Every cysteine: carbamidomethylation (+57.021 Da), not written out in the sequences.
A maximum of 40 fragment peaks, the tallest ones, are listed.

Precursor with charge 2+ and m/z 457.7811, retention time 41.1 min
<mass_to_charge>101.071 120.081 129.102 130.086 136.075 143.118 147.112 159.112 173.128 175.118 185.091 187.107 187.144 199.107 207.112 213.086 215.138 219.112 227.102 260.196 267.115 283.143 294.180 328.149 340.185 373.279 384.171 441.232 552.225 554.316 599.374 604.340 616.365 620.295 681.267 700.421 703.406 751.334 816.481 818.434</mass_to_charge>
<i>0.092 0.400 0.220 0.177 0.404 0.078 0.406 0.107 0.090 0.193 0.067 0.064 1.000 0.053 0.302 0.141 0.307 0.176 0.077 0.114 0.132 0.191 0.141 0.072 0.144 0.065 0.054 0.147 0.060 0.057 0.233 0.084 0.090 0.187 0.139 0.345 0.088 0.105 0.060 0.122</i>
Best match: TLTPELIK - 0.99
Chemical formula: C42H75N9O13
Monoisotopic mass: 913.5484 Da
Mass error: -0.9 ppm
Intensity explained: 46%
Source protein: methylmalonyl-CoA mutase (LOC116299207, A0A6P8I564)
Location: 675-682
Neutral mass: 913.548 Da
Order not shown by the fragments: T1-L2, P4-E5
Fragment annotation:
129.102 → y1-H2O
130.086 → y1-NH3
147.112 → y1
187.144 → a2
215.138 → b2
260.196 → y2
328.149 → internal-TPE
340.185 → internal-PEL
373.279 → y3
441.232 → internal-LTPE
599.374 → y5
700.421 → y6

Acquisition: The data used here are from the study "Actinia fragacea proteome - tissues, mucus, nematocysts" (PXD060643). The analysed material came from Actinia fragacea. Sample conditions: material: nematocysts; extract: SDT buffer protein extract, trypsin digest. The protein sample was treated with trypsin for digestion. Recorded on Q Exactive HF.